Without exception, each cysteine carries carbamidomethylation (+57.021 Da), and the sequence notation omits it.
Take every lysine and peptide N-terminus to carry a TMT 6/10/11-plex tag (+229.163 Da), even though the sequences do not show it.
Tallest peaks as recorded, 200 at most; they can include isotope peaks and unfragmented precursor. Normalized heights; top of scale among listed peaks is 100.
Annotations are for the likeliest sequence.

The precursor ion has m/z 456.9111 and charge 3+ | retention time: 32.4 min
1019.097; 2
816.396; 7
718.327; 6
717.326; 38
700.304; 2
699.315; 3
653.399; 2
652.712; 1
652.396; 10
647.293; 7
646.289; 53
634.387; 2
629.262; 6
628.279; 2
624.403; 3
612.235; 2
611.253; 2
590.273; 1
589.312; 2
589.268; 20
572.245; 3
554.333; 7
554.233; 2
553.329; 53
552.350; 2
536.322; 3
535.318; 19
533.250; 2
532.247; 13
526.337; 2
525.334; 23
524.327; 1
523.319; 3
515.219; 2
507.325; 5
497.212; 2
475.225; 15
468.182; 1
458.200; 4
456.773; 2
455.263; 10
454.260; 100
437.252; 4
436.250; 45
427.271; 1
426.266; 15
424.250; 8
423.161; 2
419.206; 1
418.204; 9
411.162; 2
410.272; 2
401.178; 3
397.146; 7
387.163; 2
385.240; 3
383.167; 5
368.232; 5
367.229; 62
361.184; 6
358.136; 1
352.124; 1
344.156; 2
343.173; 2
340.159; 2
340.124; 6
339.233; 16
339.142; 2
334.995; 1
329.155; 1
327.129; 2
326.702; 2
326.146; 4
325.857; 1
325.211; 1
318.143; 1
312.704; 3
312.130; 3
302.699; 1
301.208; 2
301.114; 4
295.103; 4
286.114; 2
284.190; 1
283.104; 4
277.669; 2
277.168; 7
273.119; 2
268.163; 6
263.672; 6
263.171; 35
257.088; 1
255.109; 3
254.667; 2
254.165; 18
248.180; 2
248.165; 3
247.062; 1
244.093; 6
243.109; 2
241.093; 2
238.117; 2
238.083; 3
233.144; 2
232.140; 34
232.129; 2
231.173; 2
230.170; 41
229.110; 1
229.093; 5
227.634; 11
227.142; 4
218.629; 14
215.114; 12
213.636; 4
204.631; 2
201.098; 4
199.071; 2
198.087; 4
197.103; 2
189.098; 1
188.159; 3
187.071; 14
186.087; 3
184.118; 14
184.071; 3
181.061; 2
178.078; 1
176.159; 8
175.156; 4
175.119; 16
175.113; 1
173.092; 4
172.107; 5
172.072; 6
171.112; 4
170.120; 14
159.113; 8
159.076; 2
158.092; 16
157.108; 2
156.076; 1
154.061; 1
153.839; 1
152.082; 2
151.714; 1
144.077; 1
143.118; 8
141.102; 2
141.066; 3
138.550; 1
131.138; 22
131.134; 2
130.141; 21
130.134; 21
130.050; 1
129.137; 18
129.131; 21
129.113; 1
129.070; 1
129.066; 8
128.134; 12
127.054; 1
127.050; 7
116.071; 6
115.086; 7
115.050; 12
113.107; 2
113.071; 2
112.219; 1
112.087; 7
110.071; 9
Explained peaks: y1 +R 175.119, y2 +G 232.140, y3 +E 361.184, y4 +G 418.204, y5 +G 475.225, y5²⁺ 238.117, y6 +G 532.247, y7 +G 589.268, y8 +G 646.289, y9 +A 717.326, y10 +V 816.396, b1 +H 367.229, b1²⁺ 184.118, b2 +S 454.260, b2²⁺ 227.634, b3 +V 553.329, b3²⁺ 277.168, b4 +V 652.396, b4²⁺ 326.702, y1-H2O 157.108, y1-NH3 158.092, y2-NH3 215.114, y3-H2O 343.173, y3-NH3 344.156, y4-NH3 401.178, y5-H2O²⁺ 229.110, y6-NH3 515.219, y7-NH3 572.245, y8-H2O 628.279, y8-NH3 629.262, y9-H2O 699.315, y9-NH3 700.304, b2-H2O 436.250, b2-H2O²⁺ 218.629, b3-H2O 535.318, b3-H2O²⁺ 268.163, b4-H2O 634.387, a1 339.233, a2 426.266, a3 525.334, a4 624.403, int. GG 115.050, int. AG 129.066, int. VA-CO 143.118, int. GE-CO 159.076, int. VA 171.112, int. GGG 172.072, int. AGG 186.087, int. GE 187.071, int. GGGG 229.093, int. AGGG 243.109, int. GGE 244.093, int. GGGE 301.114, imm H 110.071, imm R-NH3 112.087, imm R 129.113, intact tag 230.170, tag reporter 128.134, tag reporter 129.131, tag reporter 129.137, tag reporter 130.134, tag reporter 130.141, tag reporter 131.134, tag reporter 131.138, intact tag+i 231.173, y2+i 233.144, b3²⁺+i 277.669, b1+i 368.232, y4+i 419.206, a2+i 427.271, b2-H2O+i 437.252, b2+i 455.263, a3+i 526.337, y6+i 533.250, b3-H2O+i 536.322, b3+i 554.333, y7+i 590.273, y8+i 647.293, b4+i 653.399, y9+i 718.327
Matches:
1. HSVVAGGGGGEGR | 99%
Elemental formula: C53[13C]4H94N19[15N]O19
Calculated monoisotopic mass: 1367.7109 Da
Mass error: +0.4 ppm
Intensity explained: 76%
Cleavages seen: 12 of 12
Observed mass: 1367.711 Da
Residues whose order the peaks leave open: none

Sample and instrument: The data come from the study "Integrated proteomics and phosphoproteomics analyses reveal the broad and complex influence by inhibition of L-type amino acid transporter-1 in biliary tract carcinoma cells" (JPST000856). Species of origin: Homo sapiens. Recorded for this sample: strain: KKU-100; material: biliary tract cancer cells; extract: whole proteome. Peptides were generated by digestion with trypsin. The peptides were measured on Q Exactive.